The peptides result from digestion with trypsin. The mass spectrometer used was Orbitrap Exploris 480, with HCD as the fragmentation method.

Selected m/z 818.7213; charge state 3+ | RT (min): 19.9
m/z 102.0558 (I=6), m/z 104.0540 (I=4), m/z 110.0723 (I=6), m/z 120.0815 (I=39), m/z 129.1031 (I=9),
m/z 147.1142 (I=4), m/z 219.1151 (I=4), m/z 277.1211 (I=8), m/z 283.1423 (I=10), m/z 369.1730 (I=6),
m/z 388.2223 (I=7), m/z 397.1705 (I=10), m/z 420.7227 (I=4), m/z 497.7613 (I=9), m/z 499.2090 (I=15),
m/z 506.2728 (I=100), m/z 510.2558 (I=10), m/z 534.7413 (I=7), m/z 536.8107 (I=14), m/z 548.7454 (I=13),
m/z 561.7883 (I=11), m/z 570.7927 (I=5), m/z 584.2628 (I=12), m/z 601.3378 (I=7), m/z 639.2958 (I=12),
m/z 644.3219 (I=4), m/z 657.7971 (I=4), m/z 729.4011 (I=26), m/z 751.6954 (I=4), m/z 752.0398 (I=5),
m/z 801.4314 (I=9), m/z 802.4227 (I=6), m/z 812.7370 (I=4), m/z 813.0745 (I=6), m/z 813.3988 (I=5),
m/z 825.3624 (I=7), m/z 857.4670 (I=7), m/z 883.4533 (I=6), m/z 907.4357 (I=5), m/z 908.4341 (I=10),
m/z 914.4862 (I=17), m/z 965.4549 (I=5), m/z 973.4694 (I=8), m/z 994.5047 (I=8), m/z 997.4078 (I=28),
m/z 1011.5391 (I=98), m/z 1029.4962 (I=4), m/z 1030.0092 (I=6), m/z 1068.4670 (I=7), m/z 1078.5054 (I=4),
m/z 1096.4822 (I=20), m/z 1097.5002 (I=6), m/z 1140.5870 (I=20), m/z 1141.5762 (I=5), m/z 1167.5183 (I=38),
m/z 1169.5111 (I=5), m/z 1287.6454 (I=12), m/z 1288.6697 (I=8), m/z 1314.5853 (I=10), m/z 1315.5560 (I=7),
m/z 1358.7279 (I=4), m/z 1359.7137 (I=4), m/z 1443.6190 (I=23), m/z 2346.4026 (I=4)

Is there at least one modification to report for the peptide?
No reportable modification.

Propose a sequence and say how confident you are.
1) MAGHLEGEGDVAFEPGQGAGRPGSK (0.99)

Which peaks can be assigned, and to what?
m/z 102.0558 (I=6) imm(E), m/z 104.0540 (I=4) imm(M), m/z 110.0723 (I=6) imm(H), m/z 120.0815 (I=39) imm(F), m/z 129.1031 (I=9) y1-H2O+,
m/z 147.1142 (I=4) y1+, m/z 219.1151 (I=4) internal-AF, m/z 277.1211 (I=8) internal-FE, m/z 283.1423 (I=10) internal-PGQ, m/z 369.1730 (I=6) a4+,
m/z 388.2223 (I=7) y4+, m/z 397.1705 (I=10) b4+, m/z 420.7227 (I=4) y9-NH3++, m/z 497.7613 (I=9) y11-NH3++, m/z 499.2090 (I=15) b10++,
m/z 506.2728 (I=100) y11++, m/z 510.2558 (I=10) b5+, m/z 534.7413 (I=7) ?, m/z 536.8107 (I=14) ?, m/z 548.7454 (I=13) b11++,
m/z 561.7883 (I=11) y12-H2O++, m/z 570.7927 (I=5) y12++, m/z 584.2628 (I=12) b12++, m/z 601.3378 (I=7) y6+, m/z 639.2958 (I=12) b6+,
m/z 644.3219 (I=4) y13++, m/z 657.7971 (I=4) b13++, m/z 729.4011 (I=26) y8+, m/z 751.6954 (I=4) ?, m/z 752.0398 (I=5) ?,
m/z 801.4314 (I=9) ?, m/z 802.4227 (I=6) ?, m/z 812.7370 (I=4) p-H2O+++, m/z 813.0745 (I=6) p-H2O+++ 13C, m/z 813.3988 (I=5) ?,
m/z 825.3624 (I=7) b8+, m/z 857.4670 (I=7) y9+, m/z 883.4533 (I=6) ?, m/z 907.4357 (I=5) ?, m/z 908.4341 (I=10) y19++,
m/z 914.4862 (I=17) y10+, m/z 965.4549 (I=5) ?, m/z 973.4694 (I=8) ?, m/z 994.5047 (I=8) y11-NH3+, m/z 997.4078 (I=28) b10+,
m/z 1011.5391 (I=98) y11+, m/z 1029.4962 (I=4) y21++, m/z 1030.0092 (I=6) ?, m/z 1068.4670 (I=7) ?, m/z 1078.5054 (I=4) ?,
m/z 1096.4822 (I=20) b11+, m/z 1097.5002 (I=6) ?, m/z 1140.5870 (I=20) y12+, m/z 1141.5762 (I=5) ?, m/z 1167.5183 (I=38) b12+,
m/z 1169.5111 (I=5) ?, m/z 1287.6454 (I=12) y13+, m/z 1288.6697 (I=8) ?, m/z 1314.5853 (I=10) b13+, m/z 1315.5560 (I=7) ?,
m/z 1358.7279 (I=4) ?, m/z 1359.7137 (I=4) ?, m/z 1443.6190 (I=23) b14+, m/z 2346.4026 (I=4) ?

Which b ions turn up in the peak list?
b4, b5, b6, b8, b10, b11, b12, b13 and b14.

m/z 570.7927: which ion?
m/z 570.7927 is labelled y12++, which refers to the last 12 residues (EPGQGAGRPGSK), charge 2+.

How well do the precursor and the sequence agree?
The theoretical m/z is 818.7204, which gives an error of +1.1 ppm.

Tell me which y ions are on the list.
y1, y4, y6, y8, y9, y10, y11, y12, y13, y19 and y21.